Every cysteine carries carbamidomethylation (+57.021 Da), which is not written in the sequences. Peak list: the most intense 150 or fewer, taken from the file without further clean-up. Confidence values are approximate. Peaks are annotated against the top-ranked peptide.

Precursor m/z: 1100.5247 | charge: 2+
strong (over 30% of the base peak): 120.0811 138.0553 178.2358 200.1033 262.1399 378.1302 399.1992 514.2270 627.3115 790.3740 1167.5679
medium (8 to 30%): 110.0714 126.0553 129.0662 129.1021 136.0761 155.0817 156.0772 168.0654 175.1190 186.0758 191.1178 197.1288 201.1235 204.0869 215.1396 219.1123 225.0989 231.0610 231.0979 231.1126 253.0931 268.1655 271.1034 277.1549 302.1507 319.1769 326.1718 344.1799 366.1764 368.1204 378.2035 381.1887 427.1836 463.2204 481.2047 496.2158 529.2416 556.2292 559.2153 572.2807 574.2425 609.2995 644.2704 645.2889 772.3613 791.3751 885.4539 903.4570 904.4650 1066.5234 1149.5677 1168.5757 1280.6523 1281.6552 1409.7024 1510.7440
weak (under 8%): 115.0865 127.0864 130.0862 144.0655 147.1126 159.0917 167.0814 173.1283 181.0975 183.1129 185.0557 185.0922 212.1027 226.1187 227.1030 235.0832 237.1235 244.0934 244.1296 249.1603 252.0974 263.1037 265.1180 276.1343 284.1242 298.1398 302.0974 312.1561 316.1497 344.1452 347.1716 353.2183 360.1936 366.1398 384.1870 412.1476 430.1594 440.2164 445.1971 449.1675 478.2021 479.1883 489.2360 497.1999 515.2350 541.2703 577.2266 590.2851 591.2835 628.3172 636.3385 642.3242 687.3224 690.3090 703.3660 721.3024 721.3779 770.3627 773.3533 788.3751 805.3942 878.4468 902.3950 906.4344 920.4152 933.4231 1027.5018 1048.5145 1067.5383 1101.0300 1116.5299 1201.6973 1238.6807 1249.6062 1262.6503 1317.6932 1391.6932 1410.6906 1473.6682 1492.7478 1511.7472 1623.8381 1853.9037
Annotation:
147.11: y1+ +K
262.14: y2+ +N(+0.98)
399.20: y3+ +H
514.23: y4+ +D
627.31: y5+ +L
790.37: y6+ +Y
903.46: y7+ +L
1066.52: y8+ +Y
1167.57: y9+ +T
1280.65: y10+ +L
1409.70: y11+ +E
1510.74: y12+ +T
1623.84: y13+ +L
129.07: b2+ +AG
200.10: b3+ +A
347.17: b4+ +F
577.23: b6+ +DD
690.31: b7+ +L
129.10: y1-H2O+
130.09: y1-NH3+
244.13: y2-H2O+
381.19: y3-H2O+
496.22: y4-H2O+
497.20: y4-NH3+
609.30: y5-H2O+
772.36: y6-H2O+
885.45: y7-H2O+
1048.51: y8-H2O+
1149.57: y9-H2O+
1262.65: y10-H2O+
1391.69: y11-H2O+
1027.50: y17-H2O++
559.22: b6-H2O+
773.35: b8-H2O+
902.40: b9-H2O+
1116.53: b11-H2O+
319.18: a4+
191.12: int(AF-CO)
197.13: int(LT-H2O)
215.14: int(LT)
219.11: int(AF)
225.10: int(DH-CO)
231.06: int(DD)
231.10: int(TE)
237.12: int(TY-CO)
249.16: int(YL-CO)
253.09: int(DH)
263.10: int(FD)
265.12: int(TY)
276.13: int(GAF)
277.15: int(YL)
326.17: int(LTE-H2O)
344.15: int(DDL)
344.18: int(LTE)
360.19: int(LTY-H2O)
366.18: int(LDH)
368.12: int(DHN(+0.98))
378.13: int(FDD)
378.20: int(LTY)
440.22: int(YLY)
445.20: int(DDLT)
449.17: int(AFDD)
481.20: int(LDHN(+0.98))
529.24: int(YLDH)
541.27: int(TYLY)
110.07: immonium H
120.08: immonium F
136.08: immonium Y
515.24: y4+ isotope
628.32: y5+ isotope
791.38: y6+ isotope
904.47: y7+ isotope
1168.58: y9+ isotope
1281.66: y10+ isotope
1511.75: y12+ isotope
Candidate sequences:
#1 AGAFDDLTELTYLYLDHN(+0.98)K (prob. 99%)
Modified residues: deamidation on N18
Chemical formula: C100H146N22O34
Intensity explained: 65%
Bond coverage: 16 of 18
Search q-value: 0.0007
Protein: Chondroadherin (CHAD, O15335)
Measured neutral mass: 2199.035 Da
Order not shown by the fragments: A1-G2

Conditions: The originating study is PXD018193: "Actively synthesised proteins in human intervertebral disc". The sample material stems from Homo sapiens. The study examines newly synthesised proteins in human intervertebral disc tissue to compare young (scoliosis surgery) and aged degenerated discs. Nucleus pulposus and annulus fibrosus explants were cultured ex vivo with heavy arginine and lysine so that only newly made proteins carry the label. Sample details: material: nucleus pulposus; treatment: ex vivo explant culture with heavy arginine and lysine in hypoxia (1% oxygen); time: 7 days; medium: arginine- and lysine-free alpha-MEM with 10% dialysed FBS, Arg6 and Lys4. The protein sample was treated with trypsin for digestion. Mass spectrometer Orbitrap Fusion Lumos, fragmentation HCD.